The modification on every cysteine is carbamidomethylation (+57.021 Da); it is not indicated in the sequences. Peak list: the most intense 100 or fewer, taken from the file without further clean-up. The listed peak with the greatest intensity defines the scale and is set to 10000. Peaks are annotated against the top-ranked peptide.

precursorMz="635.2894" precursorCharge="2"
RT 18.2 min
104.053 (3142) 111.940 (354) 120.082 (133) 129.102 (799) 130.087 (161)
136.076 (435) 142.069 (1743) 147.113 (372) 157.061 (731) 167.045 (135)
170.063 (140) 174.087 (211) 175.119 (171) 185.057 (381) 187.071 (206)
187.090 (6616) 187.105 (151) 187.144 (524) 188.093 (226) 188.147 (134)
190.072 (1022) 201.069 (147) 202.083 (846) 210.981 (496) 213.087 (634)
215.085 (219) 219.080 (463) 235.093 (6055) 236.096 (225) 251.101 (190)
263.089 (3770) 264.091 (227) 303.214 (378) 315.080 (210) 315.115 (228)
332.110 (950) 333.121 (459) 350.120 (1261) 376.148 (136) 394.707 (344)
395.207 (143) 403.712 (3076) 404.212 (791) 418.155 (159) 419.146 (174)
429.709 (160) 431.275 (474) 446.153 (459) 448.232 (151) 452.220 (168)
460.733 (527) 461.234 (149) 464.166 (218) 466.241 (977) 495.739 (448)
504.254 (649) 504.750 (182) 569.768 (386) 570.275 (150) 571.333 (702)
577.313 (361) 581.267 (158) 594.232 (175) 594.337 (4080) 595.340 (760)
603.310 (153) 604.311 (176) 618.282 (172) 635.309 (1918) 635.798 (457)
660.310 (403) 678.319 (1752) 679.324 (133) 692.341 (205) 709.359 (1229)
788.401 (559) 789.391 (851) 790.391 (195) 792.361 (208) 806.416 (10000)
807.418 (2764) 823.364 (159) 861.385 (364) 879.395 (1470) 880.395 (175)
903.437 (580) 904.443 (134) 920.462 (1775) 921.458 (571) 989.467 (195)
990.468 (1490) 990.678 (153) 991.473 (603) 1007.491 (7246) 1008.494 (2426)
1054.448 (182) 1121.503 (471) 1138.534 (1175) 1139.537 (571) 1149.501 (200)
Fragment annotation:
  104.053 immonium M
  129.102 y1-H2O
  130.087 y1-NH3
  136.076 immonium Y
  147.113 y1
  174.087 internal SN-CO
  201.069 internal MS-H2O
  202.083 internal SN
  213.087 internal PD
  219.080 internal MS
  235.093 a2
  236.096 a2+i
  263.089 b2
  264.091 b2+i
  303.214 y2
  332.110 b3-H2O
  333.121 internal MSN
  350.120 b3
  376.148 internal PDY
  394.707 y6-H2O(2+)
  395.207 y6-H2O(2+)+i
  403.712 y6(2+)
  404.212 y6(2+)+i
  431.275 y3
  446.153 b4-H2O
  448.232 internal YQR
  452.220 y7-NH3(2+)
  460.733 y7(2+)
  461.234 y7(2+)+i
  464.166 b4
  495.739 y8-NH3(2+)
  504.254 y8(2+)
  569.768 y9(2+)
  570.275 y9(2+)+i
  577.313 y4-NH3
  594.337 y4
  595.340 y4+i
  660.310 internal PDYQR
  692.341 y5-NH3
  709.359 y5
  788.401 y6-H2O
  789.391 y6-NH3
  790.391 y6-NH3+i
  806.416 y6
  807.418 y6+i
  903.437 y7-NH3
  904.443 y7-NH3+i
  920.462 y7
  921.458 y7+i
  990.468 y8-NH3
  991.473 y8-NH3+i
  1007.491 y8
  1008.494 y8+i
  1121.503 y9-NH3
  1138.534 y9
  1139.537 y9+i
Peptide: MMSNPDYQRK, 0.99
PTMs: none
Calculated monoisotopic mass: 1268.5642 Da
Share of listed intensity explained: 73%
Bonds covered: 9 of 9
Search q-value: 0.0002
Taxon: Clostridioides difficile
Precursor neutral mass: 1268.564 Da

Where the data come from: The sample was taken from Clostridioides difficile 630. Digestion protease: trypsin. MS/MS on Q Exactive HF, fragmentation by HCD.